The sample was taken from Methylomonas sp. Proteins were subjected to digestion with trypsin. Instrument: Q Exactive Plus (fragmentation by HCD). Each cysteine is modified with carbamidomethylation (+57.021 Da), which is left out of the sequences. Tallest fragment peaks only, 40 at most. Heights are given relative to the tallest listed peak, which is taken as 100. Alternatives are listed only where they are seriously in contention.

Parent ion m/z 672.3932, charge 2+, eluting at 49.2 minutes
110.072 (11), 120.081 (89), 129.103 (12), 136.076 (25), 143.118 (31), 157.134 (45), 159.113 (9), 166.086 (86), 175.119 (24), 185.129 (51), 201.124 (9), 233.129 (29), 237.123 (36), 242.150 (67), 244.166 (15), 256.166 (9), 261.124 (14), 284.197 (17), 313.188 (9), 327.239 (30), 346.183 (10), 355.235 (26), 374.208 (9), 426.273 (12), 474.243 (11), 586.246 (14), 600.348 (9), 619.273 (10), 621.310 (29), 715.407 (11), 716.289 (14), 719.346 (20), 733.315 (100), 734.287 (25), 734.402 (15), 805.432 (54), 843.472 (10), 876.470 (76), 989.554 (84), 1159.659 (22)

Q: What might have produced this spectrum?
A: ALGILAALFQGNR
Match confidence: 0.99

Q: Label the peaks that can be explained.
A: 120.081 [immonium F], 157.134 [a2], 175.119 [y1], 185.129 [b2], 242.150 [b3], 256.166 [internal-LAA], 284.197 [internal-LGI], 327.239 [a4], 346.183 [y3], 355.235 [b4], 474.243 [y4], 621.310 [y5], 734.402 [y6], 805.432 [y7], 876.470 [y8], 989.554 [y9], 1159.659 [y11]

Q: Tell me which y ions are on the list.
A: y1, y3, y4, y5, y6, y7, y8, y9 and y11.

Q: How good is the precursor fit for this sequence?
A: Error in ppm: -0.2 (calculated m/z 672.3933).

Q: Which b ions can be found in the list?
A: b2, b3 and b4.

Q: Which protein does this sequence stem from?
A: Chromosome segregation protein SMC (A1507_03325, A0A177N204, Methylomonas koyamae), residues 269 to 281; the same sequence is also encoded elsewhere (other genes: 1).